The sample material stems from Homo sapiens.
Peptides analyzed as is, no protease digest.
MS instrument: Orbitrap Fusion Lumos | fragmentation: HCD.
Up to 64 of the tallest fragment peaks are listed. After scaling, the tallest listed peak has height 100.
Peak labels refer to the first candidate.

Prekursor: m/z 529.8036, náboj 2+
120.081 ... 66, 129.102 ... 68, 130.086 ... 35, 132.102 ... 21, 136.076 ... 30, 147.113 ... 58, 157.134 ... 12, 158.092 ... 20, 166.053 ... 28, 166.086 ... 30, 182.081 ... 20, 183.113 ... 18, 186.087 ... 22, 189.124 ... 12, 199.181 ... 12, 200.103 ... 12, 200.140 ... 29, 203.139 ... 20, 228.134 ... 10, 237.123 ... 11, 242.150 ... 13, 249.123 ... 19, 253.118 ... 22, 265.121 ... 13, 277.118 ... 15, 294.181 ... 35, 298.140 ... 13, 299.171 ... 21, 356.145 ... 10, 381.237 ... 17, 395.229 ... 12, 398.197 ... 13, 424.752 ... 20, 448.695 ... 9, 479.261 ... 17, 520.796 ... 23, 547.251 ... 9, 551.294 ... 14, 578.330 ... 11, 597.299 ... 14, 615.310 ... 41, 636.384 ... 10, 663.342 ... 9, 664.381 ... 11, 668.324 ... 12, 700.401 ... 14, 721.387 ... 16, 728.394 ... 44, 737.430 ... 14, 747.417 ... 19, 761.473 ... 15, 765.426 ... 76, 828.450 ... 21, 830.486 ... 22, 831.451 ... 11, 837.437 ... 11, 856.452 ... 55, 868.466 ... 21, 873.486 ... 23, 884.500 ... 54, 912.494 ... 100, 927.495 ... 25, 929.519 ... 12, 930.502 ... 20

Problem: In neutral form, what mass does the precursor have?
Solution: 1057.593 Da, i.e. (m/z − 1.00728) × 2.

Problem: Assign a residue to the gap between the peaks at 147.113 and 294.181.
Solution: Observed 147.068, residue mass 147.068, matched to phenylalanine (F).

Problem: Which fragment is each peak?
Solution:
147.113: y1 +K
294.181: y2 +F
395.229: y3 +T
761.473: y6 +PRI
381.237: y6^2+
424.752: y7^2+ +S
298.140: b3 +[Gln->pyro-Glu]-QVS
551.294: b5 +PR
664.381: b6 +I
765.426: b7 +T
912.494: b8 +F
129.102: y1-18
130.086: y1-17
830.486: y7-18
747.417: b7-18
183.113: a2
636.384: a6
737.430: a7
884.500: a8
520.796: prec-18^2+
120.081: immonium F

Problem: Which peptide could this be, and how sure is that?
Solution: [Gln->pyro-Glu]-QVSPRITFK
Estimated confidence: very strong, 99%

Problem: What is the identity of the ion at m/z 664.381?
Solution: That's b6 at m/z 664.381, in other words the first 6 residues (QVSPRI), charge 1+.